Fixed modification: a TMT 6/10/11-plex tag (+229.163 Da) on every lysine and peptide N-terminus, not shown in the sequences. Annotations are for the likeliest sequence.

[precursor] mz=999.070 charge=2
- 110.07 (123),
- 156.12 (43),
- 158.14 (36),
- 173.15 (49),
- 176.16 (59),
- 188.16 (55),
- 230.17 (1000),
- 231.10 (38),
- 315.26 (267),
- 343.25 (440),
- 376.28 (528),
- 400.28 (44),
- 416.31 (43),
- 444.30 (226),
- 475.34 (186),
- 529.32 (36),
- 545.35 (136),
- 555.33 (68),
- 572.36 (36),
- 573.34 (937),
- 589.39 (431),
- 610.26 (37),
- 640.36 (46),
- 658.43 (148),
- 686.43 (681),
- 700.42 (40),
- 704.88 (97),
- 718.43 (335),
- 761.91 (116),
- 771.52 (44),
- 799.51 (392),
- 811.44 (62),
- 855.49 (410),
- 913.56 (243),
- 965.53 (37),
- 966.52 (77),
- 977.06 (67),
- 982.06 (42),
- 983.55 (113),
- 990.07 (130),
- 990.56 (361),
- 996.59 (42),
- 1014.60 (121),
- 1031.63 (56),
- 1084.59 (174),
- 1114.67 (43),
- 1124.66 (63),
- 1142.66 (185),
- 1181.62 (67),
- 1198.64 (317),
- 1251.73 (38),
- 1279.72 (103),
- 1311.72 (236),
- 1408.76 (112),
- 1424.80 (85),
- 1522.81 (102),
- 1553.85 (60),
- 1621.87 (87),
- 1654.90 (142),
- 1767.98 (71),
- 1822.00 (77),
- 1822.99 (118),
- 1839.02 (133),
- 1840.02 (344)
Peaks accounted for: 230.17 (whole tag), 573.34 (b3), 686.43 (b4), 376.28 (y1), 343.25 (b1), 589.39 (y3), 855.49 (y5), 799.51 (b5), 990.56 (p-NH3++), 718.43 (y4), 1198.64 (y8), 315.26 (a1), 913.56 (b6), 1311.72 (y9), 444.30 (b2), 475.34 (y2), 1142.66 (b8), 1084.59 (y7), 658.43 (a4), 1654.90 (y12), 545.35 (a3), 990.07 (p-H2O++), 110.07 (immonium H), 1014.60 (b7), 761.91 (b11++), 983.55 (y6), 1408.76 (b10), 1279.72 (b9), 1522.81 (b11), 704.88 (b10++), 1621.87 (b12), 1424.80 (y10), 966.52 (y6-NH3), 555.33 (b3-H2O), 1181.62 (y8-NH3), 1124.66 (b8-H2O), 811.44 (b12++), 1553.85 (y11), 640.36 (b9++), 771.52 (a5), 416.31 (a2), 1114.67 (a8), 996.59 (b7-H2O), 700.42 (y4-H2O), 231.10 (int TE), 1251.73 (a9), 965.53 (y6-H2O), 572.36 (y3-NH3)
Likeliest peptide: LTEIINTQHENVK
Confidence in the match: almost certain, 99%
PTMs: only the fixed ones
Formula: C82[13C]8H151N21[15N]2O27
Calculated monoisotopic mass: 1996.1359 Da
Explained intensity: 89%
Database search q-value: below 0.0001
Protein: Glycerol-3-phosphate dehydrogenase [NAD(+)] (GPD1, A0A3Q2HV72)
Residues: 50-62
Taxon: Equus caballus
Order taken from the database: none

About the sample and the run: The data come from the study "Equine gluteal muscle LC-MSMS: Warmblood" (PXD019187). organism=Equus caballus. Recorded for this sample: strain: Warmblood; material: gluteus medius muscle; mixed groups: myofibrillar myopathy and control horses in one TMT10 set; extract: RIPA buffer protein extract, tryptic peptides. Digestion was done with trypsin. Data acquired on Q Exactive HF.